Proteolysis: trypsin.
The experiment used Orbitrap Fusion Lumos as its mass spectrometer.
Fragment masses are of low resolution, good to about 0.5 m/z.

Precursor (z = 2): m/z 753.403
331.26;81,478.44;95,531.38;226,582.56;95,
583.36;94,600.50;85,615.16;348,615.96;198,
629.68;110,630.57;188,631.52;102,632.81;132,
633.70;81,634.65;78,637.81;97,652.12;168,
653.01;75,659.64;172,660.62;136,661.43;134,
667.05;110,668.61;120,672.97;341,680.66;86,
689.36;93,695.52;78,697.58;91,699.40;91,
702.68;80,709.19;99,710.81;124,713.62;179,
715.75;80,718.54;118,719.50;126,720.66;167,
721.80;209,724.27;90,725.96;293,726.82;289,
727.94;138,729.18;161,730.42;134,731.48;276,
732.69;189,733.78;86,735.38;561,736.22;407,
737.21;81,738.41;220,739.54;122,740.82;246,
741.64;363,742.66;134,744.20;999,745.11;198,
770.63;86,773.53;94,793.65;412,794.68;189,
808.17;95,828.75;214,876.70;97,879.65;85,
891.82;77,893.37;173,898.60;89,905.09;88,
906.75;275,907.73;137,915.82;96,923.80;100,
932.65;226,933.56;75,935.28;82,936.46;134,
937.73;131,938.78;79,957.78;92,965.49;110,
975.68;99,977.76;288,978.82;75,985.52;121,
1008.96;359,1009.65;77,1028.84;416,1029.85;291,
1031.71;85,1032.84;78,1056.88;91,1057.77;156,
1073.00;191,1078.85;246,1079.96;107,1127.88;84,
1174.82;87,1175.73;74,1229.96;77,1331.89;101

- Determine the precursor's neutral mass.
  Mass (neutral) 1504.791 Da, computed as (m/z − 1.00728) × 2.

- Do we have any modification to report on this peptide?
  No modification to report.

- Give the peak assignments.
  - y4, 531.38
- y5, 630.57
- y6, 793.65
- y7, 906.75
- y8, 977.76
- y9, 1078.85
- b7, 600.50
- b8, 713.62
- b9, 876.70
- b10, 975.68
- b13, 1331.89
- b7-H2O, 582.56
- b8-H2O, 695.52
- b10-H2O, 957.78
- prec-H2O^2+, 744.20
- y5 isotope, 631.52
- y6 isotope, 794.68
- y7 isotope, 907.73
- y8 isotope, 978.82
- y9 isotope, 1079.96

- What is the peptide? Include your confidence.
  VAEGATALYVDQIR (0.99)

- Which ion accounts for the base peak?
  The peak at m/z 744.20 comes from prec-H2O^2+, that is, the whole peptide after loss of water.

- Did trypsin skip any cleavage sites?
  None were missed.

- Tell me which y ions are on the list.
  y4, y5, y6, y7, y8 and y9.

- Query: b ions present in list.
  b7, b8, b9, b10 and b13.